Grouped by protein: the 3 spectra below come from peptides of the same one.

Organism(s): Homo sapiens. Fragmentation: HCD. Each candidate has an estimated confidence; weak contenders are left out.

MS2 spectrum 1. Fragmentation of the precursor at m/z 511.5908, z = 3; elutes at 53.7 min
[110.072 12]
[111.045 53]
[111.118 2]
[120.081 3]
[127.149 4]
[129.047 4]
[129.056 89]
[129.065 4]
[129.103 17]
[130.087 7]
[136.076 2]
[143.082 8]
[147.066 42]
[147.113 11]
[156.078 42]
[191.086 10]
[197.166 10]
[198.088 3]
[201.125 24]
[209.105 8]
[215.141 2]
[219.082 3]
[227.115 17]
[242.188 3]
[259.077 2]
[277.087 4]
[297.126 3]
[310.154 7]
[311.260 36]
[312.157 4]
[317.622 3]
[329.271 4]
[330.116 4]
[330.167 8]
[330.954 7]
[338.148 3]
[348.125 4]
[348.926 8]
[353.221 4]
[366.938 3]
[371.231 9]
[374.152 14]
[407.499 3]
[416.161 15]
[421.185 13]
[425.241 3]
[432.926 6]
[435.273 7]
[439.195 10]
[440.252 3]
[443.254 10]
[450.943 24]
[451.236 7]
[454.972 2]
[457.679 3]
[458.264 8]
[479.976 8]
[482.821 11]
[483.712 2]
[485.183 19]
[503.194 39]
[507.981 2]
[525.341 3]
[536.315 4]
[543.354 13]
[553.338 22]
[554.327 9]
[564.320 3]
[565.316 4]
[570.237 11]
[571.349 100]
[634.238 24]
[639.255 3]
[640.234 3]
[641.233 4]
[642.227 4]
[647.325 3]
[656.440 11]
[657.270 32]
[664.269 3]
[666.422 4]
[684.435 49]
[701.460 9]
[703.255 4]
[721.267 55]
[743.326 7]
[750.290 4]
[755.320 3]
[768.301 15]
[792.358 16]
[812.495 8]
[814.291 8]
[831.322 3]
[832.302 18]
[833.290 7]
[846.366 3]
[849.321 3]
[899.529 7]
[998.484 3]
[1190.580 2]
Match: KLESLLQSMEM[+15.9949]AH
Estimated probability: 0.99
Marked peaks: H immonium = 110.07 | y1 = 156.08 | internal SM-CO = 191.09 | internal SL = 201.13 | y2-H2O = 209.11 | internal SM = 219.08 | y2 = 227.12 | b2 = 242.19 | internal EM[+15.9949]-H2O = 259.08 | internal EM[+15.9949] = 277.09 | y3-CH4SO = 310.15 | internal LES-H2O = 312.16 | y5 2+ = 317.62 | internal SME-H2O = 330.12 | internal LES = 330.17 | internal SME = 348.13 | b3-H2O = 353.22 | b3 = 371.23 | y3 = 374.15 | y7-H2O 2+ = 416.16 | y4-CH4SO = 439.20 | b4-H2O = 440.25 | internal LESL = 443.25 | b4 = 458.26 | y4-H2O = 485.18 | y4 = 503.19 | a5 = 543.35 | b5-H2O = 553.34 | b5-NH3 = 554.33 | y5-CH4SO = 570.24 | b5 = 571.35 | y5 = 634.24 | a6 = 656.44 | y6-CH4SO = 657.27 | b6-H2O = 666.42 | b6 = 684.44 | y6-H2O = 703.26 | y6 = 721.27 | b7 = 812.50 | y7-H2O = 831.32 | y7-NH3 = 832.30 | y7 = 849.32 | b8 = 899.53

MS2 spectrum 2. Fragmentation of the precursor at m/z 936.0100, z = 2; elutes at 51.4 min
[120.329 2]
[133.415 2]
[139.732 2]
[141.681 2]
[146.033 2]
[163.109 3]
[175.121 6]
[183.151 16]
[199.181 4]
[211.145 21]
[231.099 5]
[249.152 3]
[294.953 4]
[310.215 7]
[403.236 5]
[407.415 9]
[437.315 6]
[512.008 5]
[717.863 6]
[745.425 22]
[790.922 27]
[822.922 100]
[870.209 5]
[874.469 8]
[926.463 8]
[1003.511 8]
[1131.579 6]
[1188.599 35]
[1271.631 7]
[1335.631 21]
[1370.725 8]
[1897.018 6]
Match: LLPIVM[+15.9949]GQEEGSVVVER
Estimated probability: 0.99
Marked peaks: y1 = 175.12 | internal LP-CO = 183.15 | a2 = 199.18 | internal LP = 211.15 | internal PIV = 310.22 | y3 = 403.24 | b4 = 437.32 | y7 = 745.43 | y15-CH4SO 2+ = 790.92 | y15 2+ = 822.92 | y8 = 874.47 | y9 = 1003.51 | y10 = 1131.58 | y11 = 1188.60 | y12-CH4SO = 1271.63 | y12 = 1335.63

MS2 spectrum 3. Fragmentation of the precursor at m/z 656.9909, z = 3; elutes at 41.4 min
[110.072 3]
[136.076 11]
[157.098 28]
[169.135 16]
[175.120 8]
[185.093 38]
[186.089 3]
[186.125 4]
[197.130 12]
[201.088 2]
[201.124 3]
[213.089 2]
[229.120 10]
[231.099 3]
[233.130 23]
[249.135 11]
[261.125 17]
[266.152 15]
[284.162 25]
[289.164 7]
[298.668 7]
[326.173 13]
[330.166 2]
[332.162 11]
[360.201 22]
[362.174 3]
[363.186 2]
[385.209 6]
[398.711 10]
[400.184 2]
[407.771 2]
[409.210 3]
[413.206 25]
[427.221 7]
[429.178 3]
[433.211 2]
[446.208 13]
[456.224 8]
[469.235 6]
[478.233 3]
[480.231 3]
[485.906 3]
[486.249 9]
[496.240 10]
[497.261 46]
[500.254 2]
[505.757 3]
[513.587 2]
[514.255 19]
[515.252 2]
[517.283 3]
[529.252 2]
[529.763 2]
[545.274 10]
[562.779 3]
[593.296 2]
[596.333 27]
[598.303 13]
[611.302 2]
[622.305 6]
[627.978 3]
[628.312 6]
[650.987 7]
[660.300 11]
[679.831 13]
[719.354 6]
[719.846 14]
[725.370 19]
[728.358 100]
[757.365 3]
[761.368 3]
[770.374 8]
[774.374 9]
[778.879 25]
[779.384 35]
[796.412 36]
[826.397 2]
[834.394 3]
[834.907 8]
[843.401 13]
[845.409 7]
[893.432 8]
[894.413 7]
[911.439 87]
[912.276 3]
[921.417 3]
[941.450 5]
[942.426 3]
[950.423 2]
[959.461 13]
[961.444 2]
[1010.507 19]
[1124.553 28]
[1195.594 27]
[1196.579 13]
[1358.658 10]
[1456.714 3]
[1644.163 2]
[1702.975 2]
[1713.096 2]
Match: SPVETPYANVDAEVHANR
Estimated probability: 0.98
Marked peaks: H immonium = 110.07 | Y immonium = 136.08 | a2 = 157.10 | internal PV-CO = 169.14 | y1 = 175.12 | b2 = 185.09 | internal AN = 186.09 | internal PV = 197.13 | internal AE = 201.09 | internal VE-CO = 201.12 | internal ET-H2O = 213.09 | internal VE = 229.12 | internal ET = 231.10 | internal PY-CO = 233.13 | y4 2+ = 249.14 | internal PY = 261.13 | b3-H2O = 266.15 | b3 = 284.16 | y2 = 289.16 | y5 2+ = 298.67 | internal PVE = 326.17 | internal VET = 330.17 | internal PYA = 332.16 | y3 = 360.20 | internal TPY = 362.17 | y6 2+ = 363.19 | a4 = 385.21 | y7 2+ = 398.71 | internal ANVD = 400.18 | b4 = 413.21 | internal PVET = 427.22 | internal TPYA = 433.21 | internal PYAN = 446.21 | y8 2+ = 456.22 | y4-NH3 = 480.23 | b5-H2O = 496.24 | y4 = 497.26 | y9 2+ = 505.76 | b5 = 514.26 | internal PYANV = 545.27 | y10 2+ = 562.78 | b6-H2O = 593.30 | y5 = 596.33 | y11 2+ = 598.30 | b6 = 611.30 | y17 3+ = 627.98 | y17 3+ iso1 = 628.31 | parent-H2O 3+ = 650.99 | internal PYANVD = 660.30 | y12 2+ = 679.83 | y13-H2O 2+ = 719.35 | y13-NH3 2+ = 719.85 | y6 = 725.37 | y13 2+ = 728.36 | y14-NH3 2+ = 770.37 | b7 = 774.37 | y14 2+ = 778.88 | y7-NH3 = 779.38 | y7 = 796.41 | y15-H2O 2+ = 834.39 | y15 2+ = 843.40 | b8 = 845.41 | y8-H2O = 893.43 | y8-NH3 = 894.41 | y8 = 911.44 | b9-NH3 = 942.43 | b9 = 959.46 | y9 = 1010.51 | y10 = 1124.55 | y11 = 1195.59 | y12 = 1358.66

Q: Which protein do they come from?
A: Syntabulin (SYBU, Q9NX95).

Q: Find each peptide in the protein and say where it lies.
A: KLESLLQSMEMAH (368-380), LLPIVMGQEEGSVVVER (470-486), SPVETPYANVDAEVHANR (555-572).

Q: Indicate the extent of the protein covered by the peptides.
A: 7%, that is 48 of 663 residues.